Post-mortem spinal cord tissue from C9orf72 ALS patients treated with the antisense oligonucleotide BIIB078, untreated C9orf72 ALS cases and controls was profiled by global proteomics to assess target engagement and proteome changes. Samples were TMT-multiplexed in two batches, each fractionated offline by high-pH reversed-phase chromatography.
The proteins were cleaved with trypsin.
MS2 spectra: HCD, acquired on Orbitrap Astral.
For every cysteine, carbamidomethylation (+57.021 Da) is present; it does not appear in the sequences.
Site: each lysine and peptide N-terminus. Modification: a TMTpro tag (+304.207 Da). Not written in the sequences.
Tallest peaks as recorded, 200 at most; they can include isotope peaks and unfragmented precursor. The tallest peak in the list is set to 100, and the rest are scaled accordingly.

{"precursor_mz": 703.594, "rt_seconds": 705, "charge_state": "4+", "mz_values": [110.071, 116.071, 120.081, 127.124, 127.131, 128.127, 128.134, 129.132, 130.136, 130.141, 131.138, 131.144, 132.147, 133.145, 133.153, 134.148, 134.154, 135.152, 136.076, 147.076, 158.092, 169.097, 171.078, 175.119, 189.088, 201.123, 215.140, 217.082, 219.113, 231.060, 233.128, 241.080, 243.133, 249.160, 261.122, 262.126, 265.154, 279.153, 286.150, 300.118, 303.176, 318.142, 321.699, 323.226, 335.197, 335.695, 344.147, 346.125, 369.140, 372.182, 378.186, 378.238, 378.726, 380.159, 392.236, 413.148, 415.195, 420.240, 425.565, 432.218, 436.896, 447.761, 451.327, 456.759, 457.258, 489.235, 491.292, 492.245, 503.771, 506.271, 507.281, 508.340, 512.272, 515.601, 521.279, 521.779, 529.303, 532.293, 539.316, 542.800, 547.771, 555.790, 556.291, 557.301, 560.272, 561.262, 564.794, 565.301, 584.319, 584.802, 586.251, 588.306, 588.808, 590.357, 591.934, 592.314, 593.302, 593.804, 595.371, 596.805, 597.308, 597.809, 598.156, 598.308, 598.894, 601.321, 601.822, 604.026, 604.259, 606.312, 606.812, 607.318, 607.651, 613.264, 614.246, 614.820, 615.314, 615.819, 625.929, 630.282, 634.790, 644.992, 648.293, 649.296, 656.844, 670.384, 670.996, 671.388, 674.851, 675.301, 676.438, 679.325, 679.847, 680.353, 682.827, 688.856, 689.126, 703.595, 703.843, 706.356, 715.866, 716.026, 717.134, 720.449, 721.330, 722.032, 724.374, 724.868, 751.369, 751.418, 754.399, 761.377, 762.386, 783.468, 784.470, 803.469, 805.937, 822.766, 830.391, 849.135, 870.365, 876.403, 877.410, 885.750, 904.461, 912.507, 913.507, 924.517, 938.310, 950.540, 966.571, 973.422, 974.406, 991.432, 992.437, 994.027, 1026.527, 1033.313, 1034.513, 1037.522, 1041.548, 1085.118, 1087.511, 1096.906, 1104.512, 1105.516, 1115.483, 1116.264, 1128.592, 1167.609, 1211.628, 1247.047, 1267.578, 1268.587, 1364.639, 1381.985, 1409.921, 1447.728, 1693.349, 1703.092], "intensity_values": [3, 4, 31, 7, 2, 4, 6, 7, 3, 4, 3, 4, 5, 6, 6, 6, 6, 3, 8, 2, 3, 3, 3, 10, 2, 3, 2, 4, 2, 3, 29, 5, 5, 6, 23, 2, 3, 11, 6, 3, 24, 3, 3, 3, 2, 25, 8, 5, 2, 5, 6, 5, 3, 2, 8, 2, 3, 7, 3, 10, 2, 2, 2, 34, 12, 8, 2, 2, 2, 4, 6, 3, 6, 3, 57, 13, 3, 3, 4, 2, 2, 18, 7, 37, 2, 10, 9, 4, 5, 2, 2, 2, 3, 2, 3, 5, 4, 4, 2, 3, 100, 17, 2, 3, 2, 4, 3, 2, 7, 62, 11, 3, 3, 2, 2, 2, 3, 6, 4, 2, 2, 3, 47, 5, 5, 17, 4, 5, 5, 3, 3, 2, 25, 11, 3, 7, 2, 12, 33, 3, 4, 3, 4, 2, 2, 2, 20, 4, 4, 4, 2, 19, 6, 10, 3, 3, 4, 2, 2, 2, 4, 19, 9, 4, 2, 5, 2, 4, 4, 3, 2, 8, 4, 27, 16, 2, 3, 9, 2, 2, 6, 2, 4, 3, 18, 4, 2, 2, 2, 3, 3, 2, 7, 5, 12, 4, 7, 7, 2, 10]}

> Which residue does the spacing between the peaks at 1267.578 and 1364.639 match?
Gap of 97.061 observed, consistent with residue mass 97.053 for proline (P).

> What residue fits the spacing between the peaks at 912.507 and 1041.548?
The gap equals 129.041 and corresponds to glutamate (E), which has a residue mass of 129.043.

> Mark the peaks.
175.119	y1
303.176	y2
432.218	y3
561.262	y4
648.293	y5
761.377	y6
876.403	y7
991.432	y8
1104.512	y9
1267.578	y10
1364.639	y11
682.827	y11(2+)
420.240	b1
557.301	b2
279.153	b2(2+)
670.384	b3
335.695	b3(2+)
783.468	b4
392.236	b4(2+)
912.507	b5
456.759	b5(2+)
1041.548	b6
521.279	b6(2+)
1128.592	b7
564.794	b7(2+)
615.314	b8(2+)
688.856	b9(2+)
1447.728	b10
724.374	b10(2+)
158.092	y1-NH3
286.150	y2-NH3
415.195	y3-NH3
630.282	y5-H2O
372.182	y6-H2O(2+)
973.422	y8-H2O
974.406	y8-NH3
512.272	b6-H2O(2+)
555.790	b7-H2O(2+)
1211.628	b8-H2O
606.312	b8-H2O(2+)
679.847	b9-H2O(2+)
529.303	a2
703.595	precursor(4+)
169.097	int AP
171.078	int ST-H2O
189.088	int ST
201.123	int LS
215.140	int LE-CO
217.082	int ES
219.113	int FA
231.060	int DD
233.128	int PY-CO
243.133	int LE
261.122	int PY
344.147	int IDD
346.125	int EES
489.235	int PYID
604.259	int PYIDD
110.071	imm H
120.081	imm F
136.076	imm Y
127.124	reporter ion
127.131	reporter ion
128.127	reporter ion
128.134	reporter ion
129.132	reporter ion
130.136	reporter ion
130.141	reporter ion
131.138	reporter ion
131.144	reporter ion
132.147	reporter ion
133.145	reporter ion
133.153	reporter ion
134.148	reporter ion
134.154	reporter ion
135.152	reporter ion
262.126	int PY iso1
457.258	b5(2+) iso1
521.779	b6(2+) iso1
556.291	b7-H2O(2+) iso1
606.812	b8-H2O(2+) iso1
607.318	b8-H2O(2+) iso2
649.296	y5 iso1
671.388	b3 iso1
680.353	b9-H2O(2+) iso1
703.843	precursor(4+) iso1
762.386	y6 iso1
784.470	b4 iso1
877.410	y7 iso1
913.507	b5 iso1
992.437	y8 iso1
1105.516	y9 iso1
1268.587	y10 iso1

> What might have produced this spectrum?
DHLLEESTFAPYIDDLSEEQR
Match probability: 99%